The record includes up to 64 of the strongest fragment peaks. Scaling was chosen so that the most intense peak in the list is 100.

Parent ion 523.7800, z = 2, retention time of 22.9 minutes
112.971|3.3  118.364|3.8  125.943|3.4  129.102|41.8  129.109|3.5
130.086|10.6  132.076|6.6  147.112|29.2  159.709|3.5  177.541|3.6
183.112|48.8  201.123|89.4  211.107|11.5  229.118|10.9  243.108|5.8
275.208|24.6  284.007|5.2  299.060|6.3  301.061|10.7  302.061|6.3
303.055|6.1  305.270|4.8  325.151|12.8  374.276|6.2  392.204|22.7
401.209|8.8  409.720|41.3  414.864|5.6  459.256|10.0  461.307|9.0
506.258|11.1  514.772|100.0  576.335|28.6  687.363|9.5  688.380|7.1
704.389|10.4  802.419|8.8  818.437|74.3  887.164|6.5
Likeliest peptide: EVNQDSVKK
How sure: fairly high
Molecular formula: C43H75N13O17; Calculated monoisotopic mass: 1045.5404 Da; Mass error: +4.8 ppm; Intensity explained: 75%; Cleavages seen: 8 of 8; Measured neutral mass: 1045.545 Da; Order not fixed by the main ion series: none
Assigned peaks: 514.77 p-18(2+) | 201.12 a2 | 818.44 y7 | 129.10 y1-18 | 409.72 y7(2+) | 147.11 y1 | 576.34 y5 | 275.21 y2 | 325.15 b3-18 | 211.11 b2-18 | 229.12 b2 | 130.09 y1-17 | 704.39 y6 | 459.26 y8(2+) | 687.36 y6-17 | 461.31 y4 | 401.21 y7-17(2+) | 374.28 y3 | 243.11 internal NQ

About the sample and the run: In terms of species, the sample is from Homo sapiens. Ions fragmented via HCD.